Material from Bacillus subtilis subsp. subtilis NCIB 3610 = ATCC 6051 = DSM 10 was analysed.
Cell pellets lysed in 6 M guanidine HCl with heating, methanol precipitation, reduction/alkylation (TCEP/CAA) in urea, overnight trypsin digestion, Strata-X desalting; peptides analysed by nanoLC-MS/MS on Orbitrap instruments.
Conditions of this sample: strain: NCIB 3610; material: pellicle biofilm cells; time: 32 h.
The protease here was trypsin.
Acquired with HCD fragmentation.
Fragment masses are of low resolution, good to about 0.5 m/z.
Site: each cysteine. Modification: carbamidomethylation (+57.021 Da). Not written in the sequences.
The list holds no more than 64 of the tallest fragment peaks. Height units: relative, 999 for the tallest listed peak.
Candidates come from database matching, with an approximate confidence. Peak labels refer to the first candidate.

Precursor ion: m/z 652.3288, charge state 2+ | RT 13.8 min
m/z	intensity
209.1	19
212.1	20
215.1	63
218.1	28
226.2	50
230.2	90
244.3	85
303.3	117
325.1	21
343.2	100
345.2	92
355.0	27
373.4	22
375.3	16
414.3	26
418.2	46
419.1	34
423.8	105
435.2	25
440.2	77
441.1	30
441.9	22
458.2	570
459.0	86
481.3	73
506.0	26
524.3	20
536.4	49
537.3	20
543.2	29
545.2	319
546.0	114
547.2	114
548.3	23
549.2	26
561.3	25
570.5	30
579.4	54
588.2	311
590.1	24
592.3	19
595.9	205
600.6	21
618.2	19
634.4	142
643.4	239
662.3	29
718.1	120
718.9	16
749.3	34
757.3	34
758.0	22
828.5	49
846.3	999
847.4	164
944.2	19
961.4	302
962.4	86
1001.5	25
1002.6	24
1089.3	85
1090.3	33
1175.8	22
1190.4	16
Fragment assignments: 303.3 [y2 +RK], 418.2 [y3 +D], 547.2 [y4 +E], 662.3 [y5 +D], 749.3 [y6 +S], 846.3 [y7 +P], 423.8 [y7(2+)], 961.4 [y8 +D], 481.3 [y8(2+)], 1089.3 [y9 +K], 545.2 [y9(2+)], 595.9 [y10(2+) +T], 215.1 [b2 +LT], 343.2 [b3 +K], 458.2 [b4 +D], 757.3 [b7 +PSD], 1001.5 [b9 +ED], 325.1 [b3-H2O], 440.2 [b4-H2O], 643.4 [p-H2O(2+)], 459.0 [b4 iso1], 548.3 [y4 iso1], 847.4 [y7 iso1], 962.4 [y8 iso1], 1090.3 [y9 iso1]
Shortlist:
  LTKDPSDEDRK (0.99)
Modified residues: none
Monoisotopic mass: 1302.6416 Da
Error: +1.1 ppm
Matched intensity: 69%
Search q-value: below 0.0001
Protein match: Flotillin-like protein FloA (floA, P54466)
Protein positions: 320-330
Species: Bacillus subtilis